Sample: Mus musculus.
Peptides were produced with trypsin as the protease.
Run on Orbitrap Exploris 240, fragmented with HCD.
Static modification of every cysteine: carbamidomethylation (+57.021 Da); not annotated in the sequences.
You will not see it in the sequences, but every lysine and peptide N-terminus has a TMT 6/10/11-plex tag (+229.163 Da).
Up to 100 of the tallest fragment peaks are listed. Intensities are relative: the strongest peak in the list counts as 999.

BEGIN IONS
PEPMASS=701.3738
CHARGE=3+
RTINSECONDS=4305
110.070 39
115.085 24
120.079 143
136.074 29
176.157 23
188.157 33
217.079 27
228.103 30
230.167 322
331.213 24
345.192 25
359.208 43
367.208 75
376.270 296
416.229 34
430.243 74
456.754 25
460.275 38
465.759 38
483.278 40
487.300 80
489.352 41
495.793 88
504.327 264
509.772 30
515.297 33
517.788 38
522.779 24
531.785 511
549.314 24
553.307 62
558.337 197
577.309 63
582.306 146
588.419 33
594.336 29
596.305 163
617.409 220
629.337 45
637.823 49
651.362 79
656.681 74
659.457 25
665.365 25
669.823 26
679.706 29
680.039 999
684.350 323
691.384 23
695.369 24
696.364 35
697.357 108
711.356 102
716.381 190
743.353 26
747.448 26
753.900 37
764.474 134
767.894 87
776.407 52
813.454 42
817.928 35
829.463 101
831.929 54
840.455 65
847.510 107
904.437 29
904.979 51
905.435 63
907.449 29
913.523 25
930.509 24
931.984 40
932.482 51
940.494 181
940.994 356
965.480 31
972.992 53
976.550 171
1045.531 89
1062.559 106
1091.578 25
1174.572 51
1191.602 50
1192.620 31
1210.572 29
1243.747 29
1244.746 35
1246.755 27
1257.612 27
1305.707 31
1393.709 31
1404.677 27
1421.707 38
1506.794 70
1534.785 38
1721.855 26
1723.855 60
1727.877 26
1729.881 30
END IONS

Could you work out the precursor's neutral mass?
The m/z less the proton mass (1.00728), all multiplied by 3, is 2101.100 Da.

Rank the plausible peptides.
EAFRLTDEM[Oxidation]FLQK
Probability correct: 0.99

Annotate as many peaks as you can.
imm(F) 120.079, cleaved tag 230.167, a1 331.213, b1 359.208, b4++ 367.208, y1 376.270, b2 430.243, b6-NH3++ 465.759, y2-NH3 487.300, y2 504.327, b7-H2O++ 522.779, b7++ 531.785, a3 549.314, b3 577.309, b8++ 596.305, y3 617.409, b9++ 669.823, prec-CH4SO+++ 680.039, prec-H2O+++ 695.369, b4-NH3 716.381, b10++ 743.353, y4-NH3 747.448, y4 764.474, b5-NH3 829.463, y5-CH4SO 847.510, b6-NH3 930.509, y6-CH4SO 976.550, b7-NH3 1045.531, b7 1062.559, y7-CH4SO 1091.578, b8-NH3 1174.572, b8 1191.602, y8-CH4SO 1192.620, y9-CH4SO 1305.707, b10-CH4SO 1421.707, b11-CH4SO 1534.785

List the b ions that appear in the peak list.
b1, b2, b3, b4, b7, b8, b9 and b10.

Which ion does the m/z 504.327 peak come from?
Assignment for m/z 504.327: y2, i.e. the last 2 residues (QK), charge 1+.

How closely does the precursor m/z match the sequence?
Theoretical m/z 701.3834; mass error -13.7 ppm.